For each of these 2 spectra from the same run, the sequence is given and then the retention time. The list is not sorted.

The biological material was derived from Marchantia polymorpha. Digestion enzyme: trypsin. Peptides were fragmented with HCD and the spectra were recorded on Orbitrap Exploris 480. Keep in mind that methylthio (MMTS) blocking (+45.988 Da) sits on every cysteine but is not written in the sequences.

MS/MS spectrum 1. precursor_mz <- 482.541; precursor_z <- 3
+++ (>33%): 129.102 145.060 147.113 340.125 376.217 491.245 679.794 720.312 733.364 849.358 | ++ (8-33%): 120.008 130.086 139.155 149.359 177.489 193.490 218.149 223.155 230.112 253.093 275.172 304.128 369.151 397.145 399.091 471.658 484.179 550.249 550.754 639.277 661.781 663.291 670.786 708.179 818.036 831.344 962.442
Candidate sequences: {"SGSDHLEGGDDTGAK": "99%"}
Annotation:
ion	m/z
y1-H2O	129.102
y1-NH3	130.086
b2	145.060
y1	147.113
y2	218.149
internal-TGA	230.112
internal-DH	253.093
y3	275.172
internal-SDH	340.125
y4	376.217
internal-GSDH	397.145
b5	484.179
y5	491.245
y11++	550.249
y11++ M+1	550.754
y7	663.291
y14-H2O++	670.786
y14++	679.794
y8	720.312
y9-H2O	831.344
y9	849.358
y10	962.442
Recorded at 18.8 min

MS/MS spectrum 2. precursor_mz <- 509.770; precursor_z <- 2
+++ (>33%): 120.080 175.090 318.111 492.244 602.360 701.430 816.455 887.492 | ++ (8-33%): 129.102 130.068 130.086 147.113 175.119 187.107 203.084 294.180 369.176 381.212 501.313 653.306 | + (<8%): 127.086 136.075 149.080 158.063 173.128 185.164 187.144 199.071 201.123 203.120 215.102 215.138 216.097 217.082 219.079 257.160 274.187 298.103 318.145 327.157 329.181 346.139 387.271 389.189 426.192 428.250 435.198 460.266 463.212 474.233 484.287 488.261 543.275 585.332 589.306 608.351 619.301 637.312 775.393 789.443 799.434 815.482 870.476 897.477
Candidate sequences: {"MADVTNLVR": "99%"}
Annotation:
ion	m/z
internal-VT-CO	173.128
a2	175.090
y1	175.119
internal-DV-CO	187.107
internal-VT	201.123
b2	203.084
internal-DV	215.102
internal-TN	216.097
y2-NH3	257.160
y2	274.187
b3	318.111
internal-TNL	329.181
y3	387.271
internal-VTNL	428.250
y4-NH3	484.287
y4	501.313
y5-NH3	585.332
y5	602.360
y6	701.430
y7-NH3	799.434
y7	816.455
y8	887.492
Recorded at 65.0 min